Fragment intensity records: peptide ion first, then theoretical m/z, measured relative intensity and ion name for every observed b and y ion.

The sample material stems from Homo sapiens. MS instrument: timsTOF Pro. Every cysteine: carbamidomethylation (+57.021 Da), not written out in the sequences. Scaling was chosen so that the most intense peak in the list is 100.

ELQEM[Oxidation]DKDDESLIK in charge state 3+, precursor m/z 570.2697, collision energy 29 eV
243.134 [39] b2
371.193 [61] b3
373.281 [57] y3
460.313 [30] y4
474.256 [39] y8^2
500.235 [12] b4
503.213 [91] b8^2
531.769 [56] y9^2
560.727 [71] b9^2
589.356 [86] y5
605.287 [69] y10^2
669.808 [100] y11^2
704.383 [51] y6
725.306 [24] b12^2
733.838 [59] y12^2
790.380 [34] y13^2
819.409 [40] y7
947.504 [21] y8
1062.531 [26] y9

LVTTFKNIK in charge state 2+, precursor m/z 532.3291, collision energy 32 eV
502.335 [52] y4
649.403 [100] y5
690.419 [32] b6
750.451 [20] y6
804.461 [28] b7
851.499 [100] y7
950.567 [37] y8

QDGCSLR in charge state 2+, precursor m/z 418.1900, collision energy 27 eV
288.203 [71] y2
375.235 [100] y3
461.145 [60] b4
535.266 [56] y4
592.287 [79] y5
707.314 [30] y6